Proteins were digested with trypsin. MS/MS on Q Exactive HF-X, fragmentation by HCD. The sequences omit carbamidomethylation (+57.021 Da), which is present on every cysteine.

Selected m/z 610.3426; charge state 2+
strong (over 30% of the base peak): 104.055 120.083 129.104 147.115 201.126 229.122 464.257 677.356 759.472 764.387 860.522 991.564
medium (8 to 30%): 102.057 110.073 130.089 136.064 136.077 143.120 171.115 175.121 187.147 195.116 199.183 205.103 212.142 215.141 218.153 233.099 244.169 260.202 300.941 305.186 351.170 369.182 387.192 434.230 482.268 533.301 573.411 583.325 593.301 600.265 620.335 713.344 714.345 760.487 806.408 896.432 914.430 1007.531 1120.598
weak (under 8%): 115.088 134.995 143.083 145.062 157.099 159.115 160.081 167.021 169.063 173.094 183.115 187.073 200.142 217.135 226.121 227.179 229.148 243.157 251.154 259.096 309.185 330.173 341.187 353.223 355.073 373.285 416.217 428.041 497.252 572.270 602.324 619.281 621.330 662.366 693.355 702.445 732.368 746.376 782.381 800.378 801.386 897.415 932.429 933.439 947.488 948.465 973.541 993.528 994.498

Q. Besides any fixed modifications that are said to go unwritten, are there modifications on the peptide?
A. Negative.

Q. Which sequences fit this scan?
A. VEMTGESLIIK, confident, 99%

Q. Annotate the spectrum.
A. E immonium (102.057) | M immonium (104.055) | y1-H2O (129.104) | y1-NH3 (130.089) | y1 (147.115) | a2 (201.126) | b2 (229.122) | y2 (260.202) | ESL internal (330.173) | y3 (373.285) | GESL internal (387.192) | y5 (573.411) | y6 (702.445) | y7 (759.472) | y8 (860.522) | y9 (991.564) | y10 (1120.598)

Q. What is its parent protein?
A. 2,3-bisphosphoglycerate-independent phosphoglycerate mutase (pgm, A0A2X0R8V4, Brochothrix thermosphacta), residues 499 to 509 (shared; other genes: 1).

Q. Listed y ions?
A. y1, y2, y3, y5, y6, y7, y8, y9 and y10.

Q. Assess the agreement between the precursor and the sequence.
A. By calculation the m/z is 610.3338, which means an error of +14.5 ppm.

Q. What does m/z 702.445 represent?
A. At m/z 702.445: y6, corresponding to the last 6 residues (ESLIIK), charge 1+.